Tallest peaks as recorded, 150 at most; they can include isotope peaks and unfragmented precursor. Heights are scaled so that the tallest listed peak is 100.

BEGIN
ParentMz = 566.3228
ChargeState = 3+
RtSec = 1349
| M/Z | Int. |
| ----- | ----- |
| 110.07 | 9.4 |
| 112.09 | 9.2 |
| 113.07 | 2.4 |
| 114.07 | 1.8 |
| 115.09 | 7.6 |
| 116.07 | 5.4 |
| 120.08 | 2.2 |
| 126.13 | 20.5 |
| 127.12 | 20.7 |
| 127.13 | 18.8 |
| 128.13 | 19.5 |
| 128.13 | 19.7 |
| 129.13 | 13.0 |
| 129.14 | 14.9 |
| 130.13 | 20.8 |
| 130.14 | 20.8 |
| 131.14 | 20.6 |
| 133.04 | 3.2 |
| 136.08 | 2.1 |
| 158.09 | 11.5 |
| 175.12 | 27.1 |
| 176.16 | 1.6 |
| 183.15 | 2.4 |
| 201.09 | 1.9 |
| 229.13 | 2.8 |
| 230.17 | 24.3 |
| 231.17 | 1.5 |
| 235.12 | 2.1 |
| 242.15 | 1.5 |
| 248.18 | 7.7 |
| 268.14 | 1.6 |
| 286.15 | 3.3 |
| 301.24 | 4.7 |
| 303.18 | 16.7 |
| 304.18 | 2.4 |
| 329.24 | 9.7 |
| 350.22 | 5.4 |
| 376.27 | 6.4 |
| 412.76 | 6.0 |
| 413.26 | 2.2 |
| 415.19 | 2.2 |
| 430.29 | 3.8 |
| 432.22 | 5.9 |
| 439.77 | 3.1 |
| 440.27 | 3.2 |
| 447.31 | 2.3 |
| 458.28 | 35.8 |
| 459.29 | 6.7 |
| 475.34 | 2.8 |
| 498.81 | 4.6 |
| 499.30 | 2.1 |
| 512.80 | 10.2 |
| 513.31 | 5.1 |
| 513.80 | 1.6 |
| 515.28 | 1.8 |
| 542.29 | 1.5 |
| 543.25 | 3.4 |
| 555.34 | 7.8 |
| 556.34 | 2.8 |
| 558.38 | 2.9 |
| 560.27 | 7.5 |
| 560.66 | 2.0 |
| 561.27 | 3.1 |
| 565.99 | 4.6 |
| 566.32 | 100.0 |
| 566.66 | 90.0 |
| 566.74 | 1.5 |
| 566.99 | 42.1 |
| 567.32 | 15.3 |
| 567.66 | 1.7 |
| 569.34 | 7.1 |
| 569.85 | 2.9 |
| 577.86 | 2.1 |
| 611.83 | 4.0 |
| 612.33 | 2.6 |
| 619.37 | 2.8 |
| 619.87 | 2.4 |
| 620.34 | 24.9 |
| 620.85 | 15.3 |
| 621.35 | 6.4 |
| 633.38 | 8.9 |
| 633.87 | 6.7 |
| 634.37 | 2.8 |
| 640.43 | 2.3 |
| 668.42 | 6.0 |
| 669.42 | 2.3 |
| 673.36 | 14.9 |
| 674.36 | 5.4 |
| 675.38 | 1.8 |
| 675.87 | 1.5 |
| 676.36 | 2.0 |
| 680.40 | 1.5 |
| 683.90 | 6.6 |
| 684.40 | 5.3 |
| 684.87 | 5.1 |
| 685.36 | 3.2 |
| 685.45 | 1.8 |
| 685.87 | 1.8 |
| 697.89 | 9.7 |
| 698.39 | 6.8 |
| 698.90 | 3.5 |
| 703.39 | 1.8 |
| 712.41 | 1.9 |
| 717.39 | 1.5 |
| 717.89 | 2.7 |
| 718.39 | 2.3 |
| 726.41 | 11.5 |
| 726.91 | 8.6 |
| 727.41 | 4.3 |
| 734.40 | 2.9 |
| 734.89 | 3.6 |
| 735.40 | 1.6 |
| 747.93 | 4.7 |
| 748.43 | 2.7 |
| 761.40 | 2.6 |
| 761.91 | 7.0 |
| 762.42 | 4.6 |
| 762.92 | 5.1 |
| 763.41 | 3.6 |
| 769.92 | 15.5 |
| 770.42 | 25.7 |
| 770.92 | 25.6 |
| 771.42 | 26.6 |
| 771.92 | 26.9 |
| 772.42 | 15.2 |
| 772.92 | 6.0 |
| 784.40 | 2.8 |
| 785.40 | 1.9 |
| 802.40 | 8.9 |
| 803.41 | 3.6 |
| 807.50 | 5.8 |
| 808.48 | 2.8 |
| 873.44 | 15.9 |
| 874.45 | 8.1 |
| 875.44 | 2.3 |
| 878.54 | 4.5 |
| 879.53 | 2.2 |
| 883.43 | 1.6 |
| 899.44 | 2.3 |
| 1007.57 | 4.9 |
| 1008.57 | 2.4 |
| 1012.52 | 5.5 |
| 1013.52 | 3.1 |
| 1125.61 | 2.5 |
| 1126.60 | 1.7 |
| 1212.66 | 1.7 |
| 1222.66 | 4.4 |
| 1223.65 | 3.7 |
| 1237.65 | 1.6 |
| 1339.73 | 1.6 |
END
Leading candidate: [TMT6plex]-VEPLRAELQEGAR (firm, 99%)
PTMs: a TMT 6/10/11-plex tag on the N-terminus
Chemical formula: C70[13C]4H126N21[15N]O23
Calculated monoisotopic mass: 1695.9471 Da
Bonds covered: 12 of 12
Source protein: Apolipoprotein A-I (APOA1, P02647)
Organism: Homo sapiens
Observed mass: 1695.947 Da
Fragment matches: 175.12 -> y1, 303.18 -> y3, 432.22 -> y4, 560.27 -> y5, 673.36 -> y6, 802.40 -> y7, 873.44 -> y8, 515.28 -> y9^2+, 620.34 -> y11^2+, 329.24 -> b1, 458.28 -> b2, 555.34 -> b3, 668.42 -> b4, 412.76 -> b5^2+, 512.80 -> b7^2+, 569.34 -> b8^2+, 633.38 -> b9^2+, 697.89 -> b10^2+, 726.41 -> b11^2+, 158.09 -> y1-17, 229.13 -> y2-17, 286.15 -> y3-17, 415.19 -> y4-17, 543.25 -> y5-17, 784.40 -> y7-18, 1012.52 -> y9-17, 1125.61 -> y10-17, 1222.66 -> y11-17, 611.83 -> y11-17^2+, 440.27 -> b2-18, 807.50 -> b5-17, 878.54 -> b6-17, 439.77 -> b6-17^2+, 1007.57 -> b7-17, 717.39 -> b11-18^2+, 717.89 -> b11-17^2+, 301.24 -> a1, 430.29 -> a2, 566.32 -> parent^3+, 201.09 -> int(AE), 242.15 -> int(LQ), 567.32 -> int(PLRAE), 112.09 -> Imm-R-17, 230.17 -> whole tag, 126.13 -> tag reporter, 127.12 -> tag reporter, 127.13 -> tag reporter, 128.13 -> tag reporter, 128.13 -> tag reporter, 129.13 -> tag reporter, 129.14 -> tag reporter, 130.13 -> tag reporter, 130.14 -> tag reporter, 131.14 -> tag reporter, 231.17 -> whole tag M+1, 304.18 -> y3 M+1, 413.26 -> b5^2+ M+1, 459.29 -> b2 M+1, 513.31 -> b7^2+ M+1, 513.80 -> b7^2+ M+2, 561.27 -> y5 M+1, 566.66 -> parent^3+ M+1, 566.99 -> parent^3+ M+2, 569.85 -> b8^2+ M+1, 612.33 -> y11-17^2+ M+1, 620.85 -> y11^2+ M+1, 621.35 -> y11^2+ M+2, 633.87 -> b9^2+ M+1, 634.37 -> b9^2+ M+2, 669.42 -> b4 M+1, 674.36 -> y6 M+1, 698.39 -> b10^2+ M+1, 698.90 -> b10^2+ M+2, 718.39 -> b11-17^2+ M+1, 726.91 -> b11^2+ M+1, 727.41 -> b11^2+ M+2, 785.40 -> y7-18 M+1, 803.41 -> y7 M+1, 874.45 -> y8 M+1, 875.44 -> y8 M+2, 1008.57 -> b7-17 M+1, 1013.52 -> y9-17 M+1, 1126.60 -> y10-17 M+1, 1223.65 -> y11-17 M+1

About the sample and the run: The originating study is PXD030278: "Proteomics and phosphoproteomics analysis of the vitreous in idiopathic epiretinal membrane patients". The analysed material came from Homo sapiens. Conditions of this sample: material: vitreous humor. Digestion enzyme: trypsin. The measurements used Orbitrap Exploris 480 as the mass spectrometer and HCD for fragmentation.